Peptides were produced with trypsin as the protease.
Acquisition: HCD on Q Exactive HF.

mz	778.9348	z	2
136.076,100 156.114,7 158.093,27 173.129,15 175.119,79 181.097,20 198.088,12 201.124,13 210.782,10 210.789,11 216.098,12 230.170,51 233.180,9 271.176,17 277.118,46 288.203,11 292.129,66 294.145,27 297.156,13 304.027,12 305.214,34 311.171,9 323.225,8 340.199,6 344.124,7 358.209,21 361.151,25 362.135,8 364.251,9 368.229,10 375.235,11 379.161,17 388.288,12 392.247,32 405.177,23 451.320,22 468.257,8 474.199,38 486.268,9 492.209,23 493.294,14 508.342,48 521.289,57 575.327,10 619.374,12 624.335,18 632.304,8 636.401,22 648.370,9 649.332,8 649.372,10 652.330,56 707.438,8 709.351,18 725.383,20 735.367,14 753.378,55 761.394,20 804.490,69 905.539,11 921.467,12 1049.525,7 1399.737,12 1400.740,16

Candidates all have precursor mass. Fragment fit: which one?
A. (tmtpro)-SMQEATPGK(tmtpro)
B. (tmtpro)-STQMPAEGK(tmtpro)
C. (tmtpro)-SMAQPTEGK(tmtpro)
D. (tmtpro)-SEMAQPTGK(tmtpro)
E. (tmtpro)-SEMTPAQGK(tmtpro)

E.

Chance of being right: 99%
Assignments: {"PAQ internal": 297.16, "intact tag": 305.21, "a(1)": 364.25, "b(1)": 392.25, "y(1)": 451.32, "a(2)": 493.29, "y(2)": 508.34, "b(2)": 521.29, "y(3)-NH3": 619.37, "a(3)": 624.34, "y(3)": 636.40, "b(3)": 652.33, "y(4)": 707.44, "a(4)": 725.38, "b(4)-H2O": 735.37, "b(4)": 753.38, "y(5)": 804.49, "y(6)": 905.54, "b(6)": 921.47, "b(7)": 1049.53}